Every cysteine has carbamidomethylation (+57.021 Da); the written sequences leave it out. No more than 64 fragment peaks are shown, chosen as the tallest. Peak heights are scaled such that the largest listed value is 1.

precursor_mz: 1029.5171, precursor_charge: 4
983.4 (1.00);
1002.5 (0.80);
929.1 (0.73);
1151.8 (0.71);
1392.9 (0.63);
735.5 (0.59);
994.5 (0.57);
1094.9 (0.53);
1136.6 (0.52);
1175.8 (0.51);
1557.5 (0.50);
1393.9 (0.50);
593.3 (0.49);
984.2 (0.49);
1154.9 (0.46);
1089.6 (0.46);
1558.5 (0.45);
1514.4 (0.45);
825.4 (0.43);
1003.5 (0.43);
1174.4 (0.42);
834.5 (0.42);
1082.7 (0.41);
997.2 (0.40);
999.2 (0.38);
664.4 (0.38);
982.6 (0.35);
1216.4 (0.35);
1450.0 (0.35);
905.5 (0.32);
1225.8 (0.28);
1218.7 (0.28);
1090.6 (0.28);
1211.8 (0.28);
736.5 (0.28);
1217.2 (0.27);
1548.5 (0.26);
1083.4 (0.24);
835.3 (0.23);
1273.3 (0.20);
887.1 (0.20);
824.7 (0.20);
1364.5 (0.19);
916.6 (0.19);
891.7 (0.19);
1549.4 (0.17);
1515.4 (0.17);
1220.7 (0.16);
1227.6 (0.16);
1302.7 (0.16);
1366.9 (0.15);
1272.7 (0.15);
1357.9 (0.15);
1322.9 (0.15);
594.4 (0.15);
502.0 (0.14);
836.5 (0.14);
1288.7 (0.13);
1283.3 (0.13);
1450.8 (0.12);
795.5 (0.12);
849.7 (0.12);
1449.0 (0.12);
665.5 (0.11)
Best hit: none found
Neutral mass: 4114.039 Da

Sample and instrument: The sample analysed here came from Homo sapiens. The protease used was trypsin. Instrument | LTQ Orbitrap Velos. Low-resolution MS/MS; allow 0.5 m/z on fragment masses.